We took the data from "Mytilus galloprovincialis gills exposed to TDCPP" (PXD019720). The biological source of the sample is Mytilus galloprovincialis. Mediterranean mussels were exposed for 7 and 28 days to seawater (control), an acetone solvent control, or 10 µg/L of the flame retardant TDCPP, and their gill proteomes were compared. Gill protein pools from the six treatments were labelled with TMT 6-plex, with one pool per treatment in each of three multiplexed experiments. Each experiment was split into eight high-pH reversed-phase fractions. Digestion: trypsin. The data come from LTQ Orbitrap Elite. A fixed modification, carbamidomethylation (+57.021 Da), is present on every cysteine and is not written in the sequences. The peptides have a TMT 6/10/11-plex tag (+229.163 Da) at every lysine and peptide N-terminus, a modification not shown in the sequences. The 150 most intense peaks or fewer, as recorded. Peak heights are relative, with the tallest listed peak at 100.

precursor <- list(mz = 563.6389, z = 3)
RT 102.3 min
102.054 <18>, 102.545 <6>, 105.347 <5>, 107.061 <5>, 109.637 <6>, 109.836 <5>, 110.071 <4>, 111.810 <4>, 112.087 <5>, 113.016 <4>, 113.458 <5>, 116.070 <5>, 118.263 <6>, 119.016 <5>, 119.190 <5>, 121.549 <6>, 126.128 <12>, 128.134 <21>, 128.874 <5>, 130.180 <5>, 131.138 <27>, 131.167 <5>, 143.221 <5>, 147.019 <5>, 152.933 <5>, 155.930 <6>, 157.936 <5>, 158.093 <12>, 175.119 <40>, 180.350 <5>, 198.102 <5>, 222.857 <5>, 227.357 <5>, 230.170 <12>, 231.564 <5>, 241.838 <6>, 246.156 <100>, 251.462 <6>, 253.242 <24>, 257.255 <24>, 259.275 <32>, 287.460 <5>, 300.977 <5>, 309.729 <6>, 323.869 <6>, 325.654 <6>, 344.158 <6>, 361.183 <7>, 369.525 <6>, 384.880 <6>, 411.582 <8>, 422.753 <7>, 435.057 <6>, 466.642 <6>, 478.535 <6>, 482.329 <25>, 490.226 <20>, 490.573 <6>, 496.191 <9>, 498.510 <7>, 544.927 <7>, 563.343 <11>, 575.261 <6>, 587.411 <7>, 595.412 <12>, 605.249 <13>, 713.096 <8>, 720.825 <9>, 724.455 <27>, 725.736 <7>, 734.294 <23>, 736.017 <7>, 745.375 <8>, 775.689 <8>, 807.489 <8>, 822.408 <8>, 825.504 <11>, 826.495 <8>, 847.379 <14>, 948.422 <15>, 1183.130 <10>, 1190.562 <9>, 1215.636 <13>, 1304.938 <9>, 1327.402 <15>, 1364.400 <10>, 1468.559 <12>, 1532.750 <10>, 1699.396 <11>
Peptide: LRIETLEDEN[+0.9840]AR (0.99)
Mods: deamidation on N10
Chemical formula: C68[13C]4H122N19[15N]O26
Cleavages seen: 9 of 11
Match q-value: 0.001
Protein match: Uncharacterized protein (MGAL_10B077567, A0A8B6HIW0)
Location: 203-214
Organism: Mytilus galloprovincialis
Residues the ladder does not order: L1-R2, I3-E4
Matched peaks: immonium E at 102.054 | immonium R-NH3 at 112.087 | reporter at 126.128 | reporter at 128.134 | reporter at 131.138 | y_1-NH3 at 158.093 | y_1 at 175.119 | whole tag at 230.170 | y_2 at 246.156 | y_3-NH3 at 344.158 | y_3 at 361.183 | b_2-NH3 at 482.329 | y_4 at 490.226 | b_3-NH3 at 595.412 | y_5 at 605.249 | b_4-NH3 at 724.455 | y_6 at 734.294 | b_5-NH3 at 825.504 | y_7 at 847.379 | y_8 at 948.422 | y_10 at 1190.562